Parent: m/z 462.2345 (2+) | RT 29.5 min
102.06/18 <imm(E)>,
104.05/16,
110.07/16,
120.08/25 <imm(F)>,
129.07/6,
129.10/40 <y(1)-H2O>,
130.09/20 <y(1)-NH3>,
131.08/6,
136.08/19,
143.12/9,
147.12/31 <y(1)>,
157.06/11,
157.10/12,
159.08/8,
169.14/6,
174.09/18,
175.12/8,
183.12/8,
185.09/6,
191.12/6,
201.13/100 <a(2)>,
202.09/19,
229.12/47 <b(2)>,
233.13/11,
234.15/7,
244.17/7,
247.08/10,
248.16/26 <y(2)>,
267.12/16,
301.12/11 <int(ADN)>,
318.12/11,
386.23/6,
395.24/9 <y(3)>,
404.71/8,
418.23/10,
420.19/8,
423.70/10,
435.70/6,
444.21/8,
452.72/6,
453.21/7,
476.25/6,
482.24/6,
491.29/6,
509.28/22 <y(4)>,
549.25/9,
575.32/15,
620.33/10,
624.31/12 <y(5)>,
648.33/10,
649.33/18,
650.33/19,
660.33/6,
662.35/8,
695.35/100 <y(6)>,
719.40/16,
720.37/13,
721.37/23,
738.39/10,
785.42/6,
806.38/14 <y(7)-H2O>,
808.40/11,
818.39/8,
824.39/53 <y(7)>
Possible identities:
1. VEADNFTK | 0.99
Explained intensity: 51%; Bond coverage: 7 of 7; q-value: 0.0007; Source protein: Helix-turn-helix transcriptional regulator (CKN69_05805, A0A2R8A313); Organism: Carnobacterium divergens

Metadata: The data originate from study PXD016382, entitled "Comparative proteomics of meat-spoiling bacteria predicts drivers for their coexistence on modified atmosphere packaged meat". Sample details: material: bacterial cells; medium: meat simulation medium; time: exponential growth phase. Proteins were digested with trypsin. The instrument was Q Exactive HF-X, and the fragmentation method was HCD.